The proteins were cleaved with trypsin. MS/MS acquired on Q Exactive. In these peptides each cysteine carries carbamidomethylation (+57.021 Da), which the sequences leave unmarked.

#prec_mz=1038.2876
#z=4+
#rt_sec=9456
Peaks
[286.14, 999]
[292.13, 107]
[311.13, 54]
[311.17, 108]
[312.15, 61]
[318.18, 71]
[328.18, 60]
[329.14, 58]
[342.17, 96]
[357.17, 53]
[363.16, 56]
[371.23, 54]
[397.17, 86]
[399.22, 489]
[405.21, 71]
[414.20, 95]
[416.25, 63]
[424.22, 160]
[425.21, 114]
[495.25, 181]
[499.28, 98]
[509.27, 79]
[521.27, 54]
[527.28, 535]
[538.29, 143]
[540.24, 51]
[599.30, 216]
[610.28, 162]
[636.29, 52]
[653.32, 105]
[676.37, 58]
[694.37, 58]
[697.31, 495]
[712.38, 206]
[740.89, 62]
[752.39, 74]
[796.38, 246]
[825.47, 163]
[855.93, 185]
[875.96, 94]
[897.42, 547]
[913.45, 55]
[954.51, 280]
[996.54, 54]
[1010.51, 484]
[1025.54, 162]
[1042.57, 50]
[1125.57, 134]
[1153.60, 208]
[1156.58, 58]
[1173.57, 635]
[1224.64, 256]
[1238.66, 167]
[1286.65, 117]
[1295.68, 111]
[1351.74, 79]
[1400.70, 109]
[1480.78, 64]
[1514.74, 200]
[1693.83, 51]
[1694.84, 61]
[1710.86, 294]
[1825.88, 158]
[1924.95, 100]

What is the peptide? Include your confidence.
DGLLQPGTTLELLEAQAASGFIVDPVNNLYLTVSDAYNK
Match probability: 99%

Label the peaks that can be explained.
286.14 = b3; 292.13 = SGF internal; 311.13 = EAQ-H2O internal; 311.17 = PVN internal; 312.15 = VDP internal; 318.18 = GFI internal; 328.18 = IVD internal; 329.14 = EAQ internal; 342.17 = NNL internal; 357.17 = PGTT internal; 363.16 = ASGF internal; 371.23 = a4; 399.22 = b4; 405.21 = SGFI internal; 424.22 = y3; 425.21 = PVNN internal; 495.25 = y4; 499.28 = a5; 509.27 = b5-H2O; 527.28 = b5; 538.29 = PVNNL internal; 599.30 = PGTTLE internal; 610.28 = y5; 697.31 = y6; 796.38 = y7; 855.93 = y15++; 897.42 = y8; 913.45 = y16++; 1010.51 = y9; 1125.57 = b11; 1173.57 = y10; 1238.66 = b12; 1286.65 = y11; 1351.74 = b13; 1400.70 = y12; 1480.78 = b14; 1514.74 = y13; 1693.83 = y15-NH3; 1694.84 = y15-NH3 isotope; 1710.86 = y15; 1825.88 = y16; 1924.95 = y17

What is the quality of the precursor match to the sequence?
Calc. m/z 1038.2862, error +1.3 ppm.

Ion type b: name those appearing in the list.
b3, b4, b5, b11, b12, b13 and b14.